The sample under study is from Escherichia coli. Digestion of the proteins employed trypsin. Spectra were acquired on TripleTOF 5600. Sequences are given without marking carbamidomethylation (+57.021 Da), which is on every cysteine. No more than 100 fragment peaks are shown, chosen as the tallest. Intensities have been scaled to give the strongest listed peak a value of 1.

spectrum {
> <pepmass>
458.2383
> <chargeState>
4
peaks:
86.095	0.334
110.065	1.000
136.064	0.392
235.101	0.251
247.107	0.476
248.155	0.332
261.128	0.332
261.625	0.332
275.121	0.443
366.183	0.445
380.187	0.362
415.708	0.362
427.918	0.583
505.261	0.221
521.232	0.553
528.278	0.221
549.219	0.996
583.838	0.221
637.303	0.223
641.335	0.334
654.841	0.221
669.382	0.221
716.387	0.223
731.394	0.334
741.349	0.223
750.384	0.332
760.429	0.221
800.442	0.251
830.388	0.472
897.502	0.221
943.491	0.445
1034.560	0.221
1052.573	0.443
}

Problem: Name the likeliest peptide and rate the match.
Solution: [Gln->pyro-Glu]-QYHHPLAIHLDHHTK (99%)

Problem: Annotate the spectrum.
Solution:
b4 549.219
a2 247.107
b7 830.388
b8 943.491
b6++ 380.187
b7++ 415.708
immonium L/I 86.095
y6 750.384
y5 637.303
b6-H2O 741.349
y4-NH3 505.261
y10-H2O++ 583.838
b11++ 654.841

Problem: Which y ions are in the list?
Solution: y5 and y6.

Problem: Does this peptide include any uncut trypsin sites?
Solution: Zero missed sites.

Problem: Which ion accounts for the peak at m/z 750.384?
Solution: m/z 750.384 = y6; the last 6 residues (LDHHTK), charge 1+.

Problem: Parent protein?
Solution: D-tagatose-1,6-bisphosphate aldolase subunit GatY (gatY, P0C8J6), residues 72 to 86.